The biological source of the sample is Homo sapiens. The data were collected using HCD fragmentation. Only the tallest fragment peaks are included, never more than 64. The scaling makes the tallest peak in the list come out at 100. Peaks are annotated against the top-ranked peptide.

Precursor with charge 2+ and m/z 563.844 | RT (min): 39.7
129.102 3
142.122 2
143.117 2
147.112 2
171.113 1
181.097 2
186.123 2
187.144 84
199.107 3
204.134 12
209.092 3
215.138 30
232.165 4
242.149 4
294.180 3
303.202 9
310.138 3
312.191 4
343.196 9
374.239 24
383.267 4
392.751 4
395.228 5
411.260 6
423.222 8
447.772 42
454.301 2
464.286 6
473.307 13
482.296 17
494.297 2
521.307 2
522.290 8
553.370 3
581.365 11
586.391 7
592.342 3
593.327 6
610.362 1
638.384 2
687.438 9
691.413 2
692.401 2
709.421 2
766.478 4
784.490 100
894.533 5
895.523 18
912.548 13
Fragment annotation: 784.490 [y8]; 187.144 [a2]; 447.772 [y9-H2O++]; 215.138 [b2]; 374.239 [y4]; 895.523 [y9-NH3]; 482.296 [int. PTLVA]; 912.548 [y9]; 473.307 [y5]; 204.134 [y2]; 581.365 [int. PTLVAV]; 343.196 [b3]; 687.438 [y7]; 303.202 [y3]; 423.222 [b4-NH3]; 586.391 [y6]; 411.260 [int. PTLV]; 894.533 [y9-H2O]; 242.149 [int. LQ]; 312.191 [int. PTL]; 392.751 [y8++]; 383.267 [int. LVAV]; 766.478 [y8-H2O]; 294.180 [int. PTL-H2O]; 129.102 [y1-H2O]; 199.107 [int. PT]; 181.097 [int. PT-H2O]; 143.117 [int. VA-CO]; 186.123 [y2-H2O]; 147.112 [y1]; 171.113 [int. VA]
Possible sequences:
- TLQPTLVAVGK	0.99
Modifications: none | Elemental formula: C51H91N13O15 | Calculated mass: 1125.6758 Da | Cleavages seen: 9 of 10 | Protein match: Intercellular adhesion molecule 2 (ICAM2, P13598) | Position in protein: 118-128 | Protein's organism: Homo sapiens | Precursor neutral mass: 1125.673 Da | Residues whose order the peaks leave open: T1-L2